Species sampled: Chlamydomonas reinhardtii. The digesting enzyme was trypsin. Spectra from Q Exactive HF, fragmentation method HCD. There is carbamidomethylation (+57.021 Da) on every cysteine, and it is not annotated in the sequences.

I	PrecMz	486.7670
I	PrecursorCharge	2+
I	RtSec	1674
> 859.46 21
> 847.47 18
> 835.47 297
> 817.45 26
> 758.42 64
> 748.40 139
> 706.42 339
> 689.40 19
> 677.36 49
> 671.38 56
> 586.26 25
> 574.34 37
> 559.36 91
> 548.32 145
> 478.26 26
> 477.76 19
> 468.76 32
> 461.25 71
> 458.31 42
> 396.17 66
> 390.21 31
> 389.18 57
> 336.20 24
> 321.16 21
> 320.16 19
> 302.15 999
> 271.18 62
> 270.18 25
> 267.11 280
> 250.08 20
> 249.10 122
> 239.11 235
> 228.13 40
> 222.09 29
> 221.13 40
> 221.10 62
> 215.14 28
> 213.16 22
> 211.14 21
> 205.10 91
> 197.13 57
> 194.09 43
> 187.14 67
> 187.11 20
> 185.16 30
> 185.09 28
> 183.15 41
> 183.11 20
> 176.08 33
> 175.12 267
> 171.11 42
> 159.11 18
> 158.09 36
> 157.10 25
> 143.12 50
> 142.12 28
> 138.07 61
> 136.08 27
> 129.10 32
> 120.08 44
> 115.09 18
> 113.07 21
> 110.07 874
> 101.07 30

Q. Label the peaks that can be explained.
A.
imm(H) 110.07
imm(F) 120.08
int(AV-CO) 143.12
y1-NH3 158.09
int(AV) 171.11
y1 175.12
int(VL-CO) 185.16
int(VL) 213.16
a2 239.11
b2-H2O 249.10
b2 267.11
y2-NH3 271.18
int(FTA-H2O) 302.15
int(FTA) 320.16
b3-H2O 396.17
y4 458.31
parent-H2O^2 477.76
y5 559.36
b5 586.26
y6-NH3 689.40
y6 706.42
y7-H2O 817.45
y7 835.47

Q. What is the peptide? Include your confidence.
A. HEFTAVLR
Match probability: 0.99

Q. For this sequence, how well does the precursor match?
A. Theoretical m/z = 486.7667, thus error = +0.6 ppm.

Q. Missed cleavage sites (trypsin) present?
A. It has none.

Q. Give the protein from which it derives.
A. EF-hand domain-containing protein (CHLRE_07g347050v5, A0A2K3DL29), residues 115 to 122; it is shared, with other genes numbering 1.